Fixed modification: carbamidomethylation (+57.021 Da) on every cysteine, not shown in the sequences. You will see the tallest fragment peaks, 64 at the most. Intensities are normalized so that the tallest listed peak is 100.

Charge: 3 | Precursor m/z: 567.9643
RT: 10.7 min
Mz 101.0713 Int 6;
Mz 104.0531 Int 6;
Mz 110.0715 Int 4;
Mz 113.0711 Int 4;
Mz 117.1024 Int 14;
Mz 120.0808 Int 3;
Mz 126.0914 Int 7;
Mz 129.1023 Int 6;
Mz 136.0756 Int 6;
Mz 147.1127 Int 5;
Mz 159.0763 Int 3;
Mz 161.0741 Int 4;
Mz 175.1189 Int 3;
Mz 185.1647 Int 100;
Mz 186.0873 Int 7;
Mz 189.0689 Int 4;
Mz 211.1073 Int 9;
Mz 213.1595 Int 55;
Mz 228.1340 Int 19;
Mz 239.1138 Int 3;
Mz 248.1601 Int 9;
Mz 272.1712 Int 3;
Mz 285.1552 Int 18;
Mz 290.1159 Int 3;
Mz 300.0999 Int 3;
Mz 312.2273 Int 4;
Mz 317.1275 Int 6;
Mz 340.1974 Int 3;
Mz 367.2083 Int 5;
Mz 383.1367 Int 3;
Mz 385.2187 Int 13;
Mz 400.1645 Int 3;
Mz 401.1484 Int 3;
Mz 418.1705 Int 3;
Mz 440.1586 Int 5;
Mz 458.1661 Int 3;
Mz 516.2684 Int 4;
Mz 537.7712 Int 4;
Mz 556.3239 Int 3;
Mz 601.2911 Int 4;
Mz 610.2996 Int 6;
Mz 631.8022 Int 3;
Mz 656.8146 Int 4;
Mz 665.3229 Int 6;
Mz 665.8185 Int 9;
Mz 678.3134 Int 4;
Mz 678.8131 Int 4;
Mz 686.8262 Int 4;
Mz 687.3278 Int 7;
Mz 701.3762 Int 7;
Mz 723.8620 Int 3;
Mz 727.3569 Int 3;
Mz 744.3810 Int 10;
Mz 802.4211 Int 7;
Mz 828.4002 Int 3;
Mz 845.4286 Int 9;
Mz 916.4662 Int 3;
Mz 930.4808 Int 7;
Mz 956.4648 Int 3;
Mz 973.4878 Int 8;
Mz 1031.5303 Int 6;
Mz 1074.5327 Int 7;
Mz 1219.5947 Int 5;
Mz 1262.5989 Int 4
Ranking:
1) VIVQGMTGATGMK[Carbamyl]HTK | 90%
Modified residues: carbamylation on K13
Elemental formula: C71H124N22O22S2
Calculated monoisotopic mass: 1700.8702 Da
Error: +0.5 ppm
Share of listed intensity explained: 69%
Cleavages seen: 12 of 15
Protein match: Succinate--CoA ligase [ADP-forming] subunit alpha (sucD, Q9KY55)
Position in protein: 11-26
Measured neutral mass: 1700.871 Da
Order not fixed by the main ion series: V1-I2, G5-M6, G11-M12
Marked peaks: 147.11 -> y1, 248.16 -> y2, 385.22 -> y3, 556.32 -> y4, 744.38 -> y6, 845.43 -> y7, 916.47 -> y8, 973.49 -> y9, 1074.53 -> y10, 537.77 -> y10²⁺, 1262.60 -> y12, 631.80 -> y12²⁺, 213.16 -> b2, 312.23 -> b3, 129.10 -> y1-H2O, 367.21 -> y3-H2O, 727.36 -> y6-NH3, 828.40 -> y7-NH3, 956.46 -> y9-NH3, 686.83 -> y13-H2O²⁺, 185.16 -> a2, 159.08 -> internal TG, 161.07 -> internal GM-CO, 186.09 -> internal QG, 189.07 -> internal GM, 228.13 -> internal VQ, 239.11 -> internal HT, 285.16 -> internal VQG, 290.12 -> internal GMT, 317.13 -> internal QGM, 101.07 -> immonium Q, 104.05 -> immonium M, 110.07 -> immonium H

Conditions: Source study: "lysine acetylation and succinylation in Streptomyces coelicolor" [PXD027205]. The sample was prepared from Streptomyces coelicolor. Protein cleavage by trypsin. The peptide ions were fragmented by HCD; the mass spectrometer was Q Exactive HF-X.